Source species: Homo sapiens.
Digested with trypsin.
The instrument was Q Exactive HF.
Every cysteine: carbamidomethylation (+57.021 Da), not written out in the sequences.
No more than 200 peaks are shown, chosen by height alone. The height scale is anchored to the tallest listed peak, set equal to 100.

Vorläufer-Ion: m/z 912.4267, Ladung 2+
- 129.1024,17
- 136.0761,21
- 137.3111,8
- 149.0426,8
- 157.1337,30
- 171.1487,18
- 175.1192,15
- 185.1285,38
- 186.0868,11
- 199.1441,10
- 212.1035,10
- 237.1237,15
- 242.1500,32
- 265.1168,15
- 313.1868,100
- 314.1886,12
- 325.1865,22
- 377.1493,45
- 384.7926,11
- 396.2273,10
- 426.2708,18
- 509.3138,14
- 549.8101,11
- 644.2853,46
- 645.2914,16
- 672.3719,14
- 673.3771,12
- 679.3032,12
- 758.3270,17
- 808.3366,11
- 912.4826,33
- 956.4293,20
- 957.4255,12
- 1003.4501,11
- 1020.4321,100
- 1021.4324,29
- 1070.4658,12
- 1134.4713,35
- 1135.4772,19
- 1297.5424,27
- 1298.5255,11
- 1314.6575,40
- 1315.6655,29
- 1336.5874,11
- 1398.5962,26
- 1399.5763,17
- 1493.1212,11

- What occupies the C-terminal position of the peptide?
  Methionine, i.e. M.

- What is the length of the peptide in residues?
  Peptide length = 16 residues.

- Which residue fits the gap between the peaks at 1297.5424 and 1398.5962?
  The spacing of 101.0538 matches threonine (T), whose residue mass is 101.0477.

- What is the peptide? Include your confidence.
  1. AIQLTYNPDESSKPNM(+15.99) (0.95)
2. AIQLTYNPDESSKP(+15.99)NM (0.05)
The doubt is over which residue is modified.

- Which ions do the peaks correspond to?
  136.0761 is imm Y | 157.1337 is a2+ | 185.1285 is b2+ | 212.1035 is internal NP | 237.1237 is internal TY-CO | 242.1500 is internal IQ | 265.1168 is internal TY | 313.1868 is b3+ | 314.1886 is b3+ iso1 | 377.1493 is y3+ | 426.2708 is b4+ | 509.3138 is b5-H2O+ | 644.2853 is internal PDESSK | 645.2914 is internal PDESSK iso1 | 672.3719 is b6-H2O+ | 673.3771 is b6-H2O+ iso1 | 679.3032 is y6+ | 956.4293 is y9-CH4SO+ | 957.4255 is y9-CH4SO+ iso1 | 1020.4321 is y9+ | 1021.4324 is y9+ iso1 | 1134.4713 is y10+ | 1135.4772 is y10+ iso1 | 1297.5424 is y11+ | 1398.5962 is y12+

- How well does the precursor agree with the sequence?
  Since the calculated m/z is 912.4276, the error works out to -1.0 ppm.

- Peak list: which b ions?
  b2, b3 and b4.

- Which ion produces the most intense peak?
  m/z 313.1868, ion b3+, the first 3 residues (AIQ), charge 1+.